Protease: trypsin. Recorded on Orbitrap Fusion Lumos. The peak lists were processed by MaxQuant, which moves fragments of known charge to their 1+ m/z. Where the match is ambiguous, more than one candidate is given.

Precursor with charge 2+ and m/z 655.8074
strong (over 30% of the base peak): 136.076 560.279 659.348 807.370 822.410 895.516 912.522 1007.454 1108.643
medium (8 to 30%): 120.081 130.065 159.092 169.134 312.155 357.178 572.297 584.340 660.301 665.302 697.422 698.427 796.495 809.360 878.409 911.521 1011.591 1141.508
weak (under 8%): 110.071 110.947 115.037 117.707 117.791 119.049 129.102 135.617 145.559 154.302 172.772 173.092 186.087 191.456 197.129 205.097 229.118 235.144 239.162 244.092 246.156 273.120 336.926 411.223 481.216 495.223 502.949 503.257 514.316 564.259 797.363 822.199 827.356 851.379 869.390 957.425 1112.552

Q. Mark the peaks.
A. [(660.301, "y5"), (807.370, "y6"), (878.409, "y7"), (1007.454, "y8"), (205.097, "b2"), (495.223, "y8-H2O^2+"), (120.081, "F immonium")]

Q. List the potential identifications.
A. FGVEAFSDC[Carbamidomethyl]LR[Label:13C(6)15N(4)]
Match confidence: 99%